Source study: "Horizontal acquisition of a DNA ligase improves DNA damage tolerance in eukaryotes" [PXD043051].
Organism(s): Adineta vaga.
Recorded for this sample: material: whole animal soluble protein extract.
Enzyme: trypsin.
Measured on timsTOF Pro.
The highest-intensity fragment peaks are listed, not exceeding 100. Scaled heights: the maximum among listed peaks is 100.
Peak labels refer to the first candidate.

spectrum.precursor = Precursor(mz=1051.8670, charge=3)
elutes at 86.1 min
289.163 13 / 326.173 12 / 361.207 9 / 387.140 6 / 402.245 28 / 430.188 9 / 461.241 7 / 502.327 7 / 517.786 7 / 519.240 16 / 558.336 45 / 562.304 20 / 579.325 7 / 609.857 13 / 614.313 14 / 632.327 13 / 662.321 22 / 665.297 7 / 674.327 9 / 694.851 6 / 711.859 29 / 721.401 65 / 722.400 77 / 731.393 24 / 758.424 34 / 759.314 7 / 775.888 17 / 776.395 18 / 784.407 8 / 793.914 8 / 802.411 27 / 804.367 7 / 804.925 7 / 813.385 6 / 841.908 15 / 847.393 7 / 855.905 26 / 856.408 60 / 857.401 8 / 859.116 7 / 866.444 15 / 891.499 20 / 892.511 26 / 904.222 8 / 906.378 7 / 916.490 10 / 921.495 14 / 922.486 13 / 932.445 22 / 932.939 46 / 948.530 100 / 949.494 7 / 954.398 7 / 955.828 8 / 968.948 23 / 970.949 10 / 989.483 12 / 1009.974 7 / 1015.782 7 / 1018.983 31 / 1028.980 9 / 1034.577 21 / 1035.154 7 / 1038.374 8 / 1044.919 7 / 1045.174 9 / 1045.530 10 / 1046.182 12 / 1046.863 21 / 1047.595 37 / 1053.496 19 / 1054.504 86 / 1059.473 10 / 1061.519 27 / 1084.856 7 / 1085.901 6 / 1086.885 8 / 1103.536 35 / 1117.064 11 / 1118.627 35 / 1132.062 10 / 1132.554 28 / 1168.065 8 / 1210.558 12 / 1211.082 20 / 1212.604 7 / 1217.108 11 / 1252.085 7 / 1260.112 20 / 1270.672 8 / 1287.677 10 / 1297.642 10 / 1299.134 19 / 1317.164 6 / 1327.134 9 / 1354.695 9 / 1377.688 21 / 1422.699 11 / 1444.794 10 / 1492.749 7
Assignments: 289.163: y2 +NR | 402.245: y3 +L | 558.336: y5 +GV | 721.401: y6 +Y | 361.207: y6++ | 891.499: y8 +GI | 948.530: y9 +G | 1047.595: y10 +V | 1118.627: y11 +A | 722.400: y14++ +PEV | 802.411: y15++ +C(cam) | 866.444: y16++ +Q | 1117.064: y20++ | 562.304: b4 | 758.424: b6 +PV | 921.495: b7 +Y | 461.241: b7++ | 1034.577: b8 +L | 517.786: b8++ | 662.321: b10++ +C(cam)E | 1422.699: b11 +V | 711.859: b11++ | 775.888: b12++ +Q | 855.905: b13++ +C(cam) | 968.948: b15++ +PE | 1103.536: b18++ +VAV | 1132.062: b19++ +G | 1217.108: b21++ +GI | 1327.134: b23++ +YG | 793.914: y15-NH3++ | 847.393: b13-NH3++ | 1009.974: b16-NH3++ | 1046.182: parent-NH3+++ | 326.173: internal-EPV | 776.395: b12++ isotope
Assignment: RLYEPVYLC(cam)EVQC(cam)PEVAVGGIYGVLNR [99%]
Modifications: carbamidomethylation on C9 and carbamidomethylation on C13
Chemical formula: C141H221N37O41S2
Mass error: +0.1 ppm
Intensity explained: 48%
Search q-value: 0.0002
Measured neutral mass: 3152.579 Da
Residues the ladder does not order: R1-E4, P5-V6, C9-E10, P14-E15, G20-I21, N26-R27